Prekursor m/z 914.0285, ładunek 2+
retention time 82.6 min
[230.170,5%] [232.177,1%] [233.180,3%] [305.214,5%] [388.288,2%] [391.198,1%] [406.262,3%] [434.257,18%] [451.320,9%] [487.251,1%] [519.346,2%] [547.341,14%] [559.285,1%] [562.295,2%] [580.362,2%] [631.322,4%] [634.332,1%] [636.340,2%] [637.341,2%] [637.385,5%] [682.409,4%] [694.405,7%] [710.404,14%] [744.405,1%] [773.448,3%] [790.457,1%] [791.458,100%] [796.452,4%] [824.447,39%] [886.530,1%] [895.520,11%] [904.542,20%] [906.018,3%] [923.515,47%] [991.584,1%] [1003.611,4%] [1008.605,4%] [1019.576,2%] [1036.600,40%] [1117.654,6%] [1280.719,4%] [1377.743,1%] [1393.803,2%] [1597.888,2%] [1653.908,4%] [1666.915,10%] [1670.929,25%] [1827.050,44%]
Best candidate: (tmtpro)-ELYNVLPGGEK(tmtpro)
ID confidence: high
Modified residues: a TMTpro tag on the N-terminus and a TMTpro tag on K11
Molecular formula: C71[13C]14H137N15[15N]4O24
Matched intensity: 85%
Bond coverage: 10 of 10
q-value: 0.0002
Organism: Rattus norvegicus
Measured neutral mass: 1826.042 Da
Residues the ladder does not order: none
Ions assigned: 451.320 is y1, 580.362 is y2, 637.385 is y3, 694.405 is y4, 791.458 is y5, 904.542 is y6, 1003.611 is y7, 1117.654 is y8, 1280.719 is y9, 1393.803 is y10, 434.257 is b1, 547.341 is b2, 710.404 is b3, 824.447 is b4, 923.515 is b5, 1036.600 is b6, 773.448 is y5-H2O, 886.530 is y6-H2O, 1019.576 is b6-NH3, 406.262 is a1, 519.346 is a2, 682.409 is a3, 796.452 is a4, 895.520 is a5, 1008.605 is a6, 1827.050 is parent, 391.198 is int LYN, 305.214 is tag ion

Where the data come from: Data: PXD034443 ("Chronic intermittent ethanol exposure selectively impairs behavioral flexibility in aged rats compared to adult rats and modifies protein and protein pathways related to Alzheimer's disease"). Source organism: Rattus norvegicus. Conditions of this sample: material: hippocampus; time: young adult (8 weeks old at start); tmt mix: ethanol gavage and water gavage rats; fraction: 5. The digesting enzyme was trypsin. Recorded on Q Exactive HF.